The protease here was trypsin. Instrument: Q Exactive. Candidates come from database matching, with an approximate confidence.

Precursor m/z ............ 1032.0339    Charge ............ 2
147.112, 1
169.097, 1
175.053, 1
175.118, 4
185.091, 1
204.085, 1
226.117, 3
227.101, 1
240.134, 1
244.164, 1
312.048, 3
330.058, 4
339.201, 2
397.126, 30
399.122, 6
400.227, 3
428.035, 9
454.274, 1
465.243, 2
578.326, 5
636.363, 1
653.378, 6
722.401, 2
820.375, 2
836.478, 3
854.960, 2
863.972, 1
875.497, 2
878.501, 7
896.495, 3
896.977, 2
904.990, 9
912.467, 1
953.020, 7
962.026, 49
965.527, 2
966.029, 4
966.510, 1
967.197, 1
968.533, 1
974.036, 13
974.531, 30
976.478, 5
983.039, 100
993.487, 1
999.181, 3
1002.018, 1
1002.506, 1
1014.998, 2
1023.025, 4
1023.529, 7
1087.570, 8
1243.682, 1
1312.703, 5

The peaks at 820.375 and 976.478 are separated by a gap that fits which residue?
The residue matching the gap of 156.103 is arginine (R), residue mass 156.101.

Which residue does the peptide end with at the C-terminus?
That is arginine (R).

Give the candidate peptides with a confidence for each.
1. APAPQLPSIPDRS[+79.9663]PRPQR (confidence 0.99)

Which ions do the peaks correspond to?
169.097 b2; 175.118 y1; 185.091 int(PS); 226.117 int(PQ); 240.134 b3; 339.201 int(PQL); 400.227 y3; 465.243 b5; 578.326 b6; 636.363 y5-NH3; 653.378 y5; 722.401 y6-H3PO4; 820.375 y6; 875.497 b9; 878.501 y7-H3PO4; 912.467 y15 2+; 976.478 y7; 983.039 precursor-H3PO4 2+; 1023.025 precursor-H2O 2+; 1023.529 precursor-NH3 2+; 1087.570 b11; 1243.682 b12; 1312.703 b13-H3PO4

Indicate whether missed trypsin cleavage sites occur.
1; cleavage was missed after R12.

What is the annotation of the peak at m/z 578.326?
The peak at m/z 578.326 comes from b6, that is, the first 6 residues (APAPQL), charge 1+.